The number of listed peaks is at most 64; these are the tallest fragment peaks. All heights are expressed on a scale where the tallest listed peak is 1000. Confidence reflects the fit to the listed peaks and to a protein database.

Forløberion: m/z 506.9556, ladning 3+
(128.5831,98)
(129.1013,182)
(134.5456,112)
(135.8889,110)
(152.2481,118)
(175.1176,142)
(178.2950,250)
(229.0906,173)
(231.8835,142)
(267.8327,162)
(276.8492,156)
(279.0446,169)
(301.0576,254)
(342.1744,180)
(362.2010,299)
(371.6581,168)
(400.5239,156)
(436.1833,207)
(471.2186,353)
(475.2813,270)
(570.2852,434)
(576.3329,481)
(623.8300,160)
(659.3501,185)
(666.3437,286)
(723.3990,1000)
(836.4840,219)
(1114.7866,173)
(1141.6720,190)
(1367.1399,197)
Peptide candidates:
1) (+57.02)-GNLEVLLFTIQSK 75%
Observed mass: 1517.845 Da
Assigned peaks: 129.1013 [y1-18]; 229.0906 [b2]; 342.1744 [b3]; 362.2010 [y3]; 471.2186 [b4]; 475.2813 [y4]; 570.2852 [b5]; 576.3329 [y5]; 666.3437 [b6-17]; 723.3990 [y6]; 836.4840 [y7]

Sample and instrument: Species: Homo sapiens. Digestion protease: trypsin. Instrument and fragmentation method: Orbitrap Fusion Lumos, HCD.